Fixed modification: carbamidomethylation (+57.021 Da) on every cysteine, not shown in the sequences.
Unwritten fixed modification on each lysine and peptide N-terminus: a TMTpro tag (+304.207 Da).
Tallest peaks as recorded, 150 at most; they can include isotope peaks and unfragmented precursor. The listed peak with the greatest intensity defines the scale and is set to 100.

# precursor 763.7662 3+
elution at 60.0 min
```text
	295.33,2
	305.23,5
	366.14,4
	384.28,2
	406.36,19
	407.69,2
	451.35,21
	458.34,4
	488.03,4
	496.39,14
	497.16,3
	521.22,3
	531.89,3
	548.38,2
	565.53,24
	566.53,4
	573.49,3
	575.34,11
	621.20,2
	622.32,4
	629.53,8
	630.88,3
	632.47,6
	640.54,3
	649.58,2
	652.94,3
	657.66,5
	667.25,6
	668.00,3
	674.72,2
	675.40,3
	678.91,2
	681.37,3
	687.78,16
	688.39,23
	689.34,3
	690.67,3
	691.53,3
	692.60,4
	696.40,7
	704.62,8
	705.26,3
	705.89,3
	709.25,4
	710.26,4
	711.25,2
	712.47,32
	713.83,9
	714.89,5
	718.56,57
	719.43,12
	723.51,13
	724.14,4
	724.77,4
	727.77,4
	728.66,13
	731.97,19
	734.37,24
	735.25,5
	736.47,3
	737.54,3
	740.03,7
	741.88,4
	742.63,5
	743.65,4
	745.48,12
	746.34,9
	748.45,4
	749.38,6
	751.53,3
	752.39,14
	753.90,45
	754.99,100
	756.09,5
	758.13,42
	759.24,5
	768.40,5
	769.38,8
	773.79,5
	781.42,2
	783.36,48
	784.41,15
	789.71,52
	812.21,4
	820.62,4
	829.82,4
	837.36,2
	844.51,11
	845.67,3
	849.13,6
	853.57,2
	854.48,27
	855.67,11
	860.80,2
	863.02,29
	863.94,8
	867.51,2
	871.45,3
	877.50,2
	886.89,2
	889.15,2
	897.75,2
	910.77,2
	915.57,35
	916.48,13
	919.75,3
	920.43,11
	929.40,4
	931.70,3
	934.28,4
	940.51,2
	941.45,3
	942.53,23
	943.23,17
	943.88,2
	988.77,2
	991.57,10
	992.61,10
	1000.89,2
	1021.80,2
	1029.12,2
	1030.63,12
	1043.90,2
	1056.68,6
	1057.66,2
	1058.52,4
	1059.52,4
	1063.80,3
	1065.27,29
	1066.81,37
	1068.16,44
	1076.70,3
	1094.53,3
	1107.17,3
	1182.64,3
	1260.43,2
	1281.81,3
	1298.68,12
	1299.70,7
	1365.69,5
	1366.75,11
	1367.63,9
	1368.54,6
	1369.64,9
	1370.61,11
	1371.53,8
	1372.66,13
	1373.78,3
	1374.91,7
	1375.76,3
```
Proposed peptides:
  TPEIVAPQSAHAAFNK, almost certain
PTMs: only the fixed ones | Elemental formula: C91[13C]14H167N23[15N]4O29 | Calculated mass: 2288.2774 Da | Mass error: -0.3 ppm | Backbone bonds with an ion: 12 of 15 | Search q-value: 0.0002 | Measured neutral mass: 2288.277 Da
Identified fragments: 451.35 [y1], 565.53 [y2], 712.47 [y3], 783.36 [y4], 854.48 [y5], 991.57 [y6], 496.39 [y6²⁺], 575.34 [y8²⁺], 687.78 [y10²⁺], 723.51 [y11²⁺], 942.53 [y15²⁺], 406.36 [b1], 632.47 [b3], 745.48 [b4], 844.51 [b5], 915.57 [b6], 1298.68 [b10], 718.56 [b11²⁺], 753.90 [b12²⁺], 789.71 [b13²⁺], 863.02 [b14²⁺], 920.43 [b15²⁺], 758.13 [prec-H2O³⁺], 566.53 [y2 isotope], 784.41 [y4 isotope], 845.67 [b5 isotope], 855.67 [y5 isotope], 916.48 [b6 isotope], 1299.70 [b10 isotope]

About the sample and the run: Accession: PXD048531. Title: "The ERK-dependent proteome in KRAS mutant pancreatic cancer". Sample origin: Homo sapiens. Sample details: material: cultured cells; health: pancreatic ductal adenocarcinoma (KRAS mutant); extract: total peptides (global proteome); multiplexed conditions: SCH772984 1 uM vs vehicle (DMSO), 1 h and 24 h; fraction: 8. Digestion was done with trypsin. Instrument = Orbitrap Fusion Lumos; fragmentation = CID. Fragment masses are of low resolution, good to about 0.5 m/z.